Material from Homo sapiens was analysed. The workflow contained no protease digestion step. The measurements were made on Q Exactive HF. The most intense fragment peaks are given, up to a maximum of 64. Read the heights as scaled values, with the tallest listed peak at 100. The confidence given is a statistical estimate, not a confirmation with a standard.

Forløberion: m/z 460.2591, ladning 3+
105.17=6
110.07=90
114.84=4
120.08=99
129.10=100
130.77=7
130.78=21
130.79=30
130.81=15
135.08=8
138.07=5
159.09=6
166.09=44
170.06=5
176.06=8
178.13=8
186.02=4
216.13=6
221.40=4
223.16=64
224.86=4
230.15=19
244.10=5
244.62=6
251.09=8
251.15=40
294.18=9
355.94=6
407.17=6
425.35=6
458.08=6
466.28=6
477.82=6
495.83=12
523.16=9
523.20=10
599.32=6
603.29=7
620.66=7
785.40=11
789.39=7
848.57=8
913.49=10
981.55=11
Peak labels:
Imm-H 110.07
Imm-F 120.08
Imm-W 159.09
y1 166.09
int(SK) 216.13
a2 223.16
int(TK) 230.15
b2 251.15
y2 294.18
b4 466.28
y5 599.32
y6 785.40
y7 913.49
Possible sequences:
* HISKKWGFTKF - 0.99
PTMs: none
Formula: C68H99N17O14
Intensity explained: 54%
Bond coverage: 6 of 10